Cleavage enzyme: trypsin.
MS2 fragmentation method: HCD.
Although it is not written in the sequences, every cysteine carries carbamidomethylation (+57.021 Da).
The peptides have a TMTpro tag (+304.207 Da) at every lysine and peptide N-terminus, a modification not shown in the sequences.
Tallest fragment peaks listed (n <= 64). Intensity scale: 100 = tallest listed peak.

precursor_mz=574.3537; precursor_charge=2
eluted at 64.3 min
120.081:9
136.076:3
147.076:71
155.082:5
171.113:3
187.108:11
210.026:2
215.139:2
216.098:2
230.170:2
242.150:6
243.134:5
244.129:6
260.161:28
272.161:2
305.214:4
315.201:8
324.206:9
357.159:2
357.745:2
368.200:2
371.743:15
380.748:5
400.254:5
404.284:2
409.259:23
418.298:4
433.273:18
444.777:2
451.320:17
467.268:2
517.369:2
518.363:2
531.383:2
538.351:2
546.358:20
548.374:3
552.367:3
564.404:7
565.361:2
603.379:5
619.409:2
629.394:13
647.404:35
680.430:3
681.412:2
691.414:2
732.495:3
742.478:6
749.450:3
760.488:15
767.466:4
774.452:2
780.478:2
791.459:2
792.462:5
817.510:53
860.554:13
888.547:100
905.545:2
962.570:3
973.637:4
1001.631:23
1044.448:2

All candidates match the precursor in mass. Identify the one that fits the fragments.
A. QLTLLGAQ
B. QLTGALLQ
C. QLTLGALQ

C
A count of matched b and y ions gives 6 for A, 7 for B and 9 for C.

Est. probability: 99%
Fragment ions: y1 147.076; y2 260.161; b1 433.273; b2 546.358; b3 647.404; b4 760.488; b5 817.510; b6 888.547; b7 1001.631; y2-H2O 242.150; y2-NH3 243.134; b3-H2O 629.394; b4-H2O 742.478; a2 518.363; a3 619.409; a4 732.495; a6 860.554; a7 973.637; internal LG 171.113; internal LT 215.139; internal TLG 272.161; tag ion 305.214